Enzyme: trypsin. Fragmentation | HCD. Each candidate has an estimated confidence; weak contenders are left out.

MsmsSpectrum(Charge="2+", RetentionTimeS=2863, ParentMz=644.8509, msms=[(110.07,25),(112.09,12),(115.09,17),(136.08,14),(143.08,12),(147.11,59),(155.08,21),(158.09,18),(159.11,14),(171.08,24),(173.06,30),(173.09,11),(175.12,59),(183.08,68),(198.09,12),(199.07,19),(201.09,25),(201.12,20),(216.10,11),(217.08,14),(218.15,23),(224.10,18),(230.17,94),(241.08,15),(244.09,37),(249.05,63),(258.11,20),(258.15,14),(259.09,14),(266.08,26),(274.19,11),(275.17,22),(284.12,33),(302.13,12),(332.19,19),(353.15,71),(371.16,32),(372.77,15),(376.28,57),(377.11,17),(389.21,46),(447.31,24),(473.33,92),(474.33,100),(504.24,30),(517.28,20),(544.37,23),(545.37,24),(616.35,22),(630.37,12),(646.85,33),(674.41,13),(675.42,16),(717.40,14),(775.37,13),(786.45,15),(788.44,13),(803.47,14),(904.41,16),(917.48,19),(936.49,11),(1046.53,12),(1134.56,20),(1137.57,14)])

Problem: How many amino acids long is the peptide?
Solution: Number of residues: 10.

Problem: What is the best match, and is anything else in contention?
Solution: (ac)-SATSVQEAPK(tmt)
P(correct): 99%
Could also be: none in contention

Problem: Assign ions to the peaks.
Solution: 173.09 (a2); 183.08 (b2-H2O); 201.09 (b2); 230.17 (tag ion); 284.12 (b3-H2O); 302.13 (b3); 371.16 (b4-H2O); 376.28 (y1); 473.33 (y2); 544.37 (y3)